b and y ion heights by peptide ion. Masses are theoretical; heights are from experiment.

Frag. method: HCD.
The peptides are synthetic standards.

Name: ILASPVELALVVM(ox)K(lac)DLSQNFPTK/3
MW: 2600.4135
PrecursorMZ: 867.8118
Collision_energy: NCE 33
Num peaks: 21
147.113 19 y1
227.175 65 b2
248.160 18 y2
298.213 19 b3
345.213 100 y3
385.245 7 b4
482.297 9 b5
492.282 30 y4
606.325 30 y5
710.408 26 b7
734.383 16 y6
821.415 47 y7
823.492 8 b8
894.529 31 b9
934.499 23 y8
1007.614 19 b10
1049.526 52 y9
1106.682 8 b11
1249.642 32 y10
1396.678 14 y11
1495.746 15 y12

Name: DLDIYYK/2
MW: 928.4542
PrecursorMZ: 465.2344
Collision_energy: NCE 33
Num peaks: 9
147.113 33 y1
229.118 100 b2
310.176 84 y2
344.145 20 b3
457.229 1 b4
473.239 51 y3
586.324 23 y4
701.350 60 y5
814.435 2 y6

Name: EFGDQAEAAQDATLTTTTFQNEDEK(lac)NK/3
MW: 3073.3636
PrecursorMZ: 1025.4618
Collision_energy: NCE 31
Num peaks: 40
147.113 44 y1
261.156 89 y2
277.118 4 b2
334.140 1 b3
449.167 39 b4
461.272 45 y3
538.746 3 y8^2
577.225 9 b5
590.314 26 y4
612.281 17 y9^2
648.262 39 b6
662.804 2 y10^2
705.341 22 y5
713.328 39 y11^2
777.305 30 b7
814.376 11 y13^2
834.384 28 y6
848.342 47 b8
919.379 39 b9
921.442 8 y15^2
948.427 100 y7
1047.438 26 b10
1076.485 58 y8
1078.503 4 y18^2
1149.540 5 y20^2
1162.465 3 b11
1223.554 37 y9
1233.502 16 b12
1313.609 1 y23^2
1324.602 47 y10
1334.550 23 b13
1407.615 2 b25^2
1425.649 50 y11
1447.634 4 b14
1464.636 4 b26^2
1526.697 45 y12
1548.681 11 b15
1627.745 26 y13
1649.729 2 b16
1740.829 2 y14

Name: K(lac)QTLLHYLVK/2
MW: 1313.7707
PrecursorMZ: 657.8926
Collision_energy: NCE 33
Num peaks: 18
147.113 100 y1
246.181 48 y2
329.182 63 b2
359.265 14 y3
397.232 27 b6^2
430.230 35 b3
478.764 23 b7^2
522.329 34 y4
535.306 10 b8^2
659.388 49 y5
772.472 26 y6
793.457 21 b6
885.556 19 y7
956.520 21 b7
986.603 86 y8
1069.604 27 b8
1114.662 22 y9
1168.672 10 b9

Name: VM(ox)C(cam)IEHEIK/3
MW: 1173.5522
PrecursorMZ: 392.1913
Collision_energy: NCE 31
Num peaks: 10
147.113 100 y1
247.111 37 b2
260.197 71 y2
263.653 14 y4^2
328.174 4 y5^2
384.716 11 y6^2
389.239 20 y3
526.298 46 y4
655.341 69 y5
768.425 45 y6

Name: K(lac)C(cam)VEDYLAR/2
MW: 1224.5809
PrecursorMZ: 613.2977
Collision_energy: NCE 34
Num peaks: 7
175.119 47 y1
246.156 8 y2
359.240 7 y3
522.303 37 y4
637.330 26 y5
766.373 54 y6
865.441 100 y7

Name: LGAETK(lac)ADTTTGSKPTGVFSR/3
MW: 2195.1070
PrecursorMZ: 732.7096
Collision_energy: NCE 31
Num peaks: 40
171.113 46 b2
175.119 58 y1
242.150 24 b3
262.151 21 y2
371.193 11 b4
372.200 4 b7^2
382.208 2 y7^2
409.219 9 y3
446.256 3 y8^2
480.238 1 b9^2
489.772 4 y9^2
508.288 2 y4
518.283 18 y10^2
565.309 7 y5
581.285 1 b11^2
609.796 1 b12^2
619.330 12 y12^2
653.312 27 b13^2
666.357 5 y6
669.854 28 y13^2
672.356 14 b6
717.360 4 b14^2
727.368 39 y14^2
743.393 7 b7
762.886 55 y15^2
763.410 100 y7
862.944 32 y16^2
891.505 6 y8
894.455 2 b18^2
913.468 39 y17^2
959.468 1 b9
977.989 12 y18^2
1013.508 9 y19^2
1035.558 7 y10
1042.019 12 y20^2
1136.606 6 y11
1237.654 5 y12
1338.701 5 y13
1453.728 3 y14
1524.765 6 y15

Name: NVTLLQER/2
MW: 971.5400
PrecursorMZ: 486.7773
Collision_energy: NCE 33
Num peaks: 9
175.119 34 y1
304.162 9 y2
315.166 57 b3
428.250 3 b4
429.756 4 y7^2
432.220 23 y3
545.304 79 y4
658.388 100 y5
858.504 16 y7

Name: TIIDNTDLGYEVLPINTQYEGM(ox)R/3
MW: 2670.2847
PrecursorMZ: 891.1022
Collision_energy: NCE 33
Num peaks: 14
175.119 69 y1
215.139 52 b2
379.176 16 y3
612.788 32 y10^2
658.341 9 b6
671.282 12 y5
773.368 11 b7
799.340 9 y6
943.473 20 b9
1014.431 39 y8
1106.536 36 b10
1127.515 22 y9
1224.568 100 y10
1235.579 12 b11

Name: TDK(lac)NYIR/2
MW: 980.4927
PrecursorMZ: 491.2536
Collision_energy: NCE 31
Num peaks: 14
175.119 100 y1
217.082 34 b2
266.124 3 b4^2
288.203 19 y2
383.216 11 y5^2
417.198 7 b3
440.730 1 y6^2
451.266 26 y3
531.241 2 b4
565.309 57 y4
694.304 3 b5
765.425 71 y5
807.388 2 b6
880.452 29 y6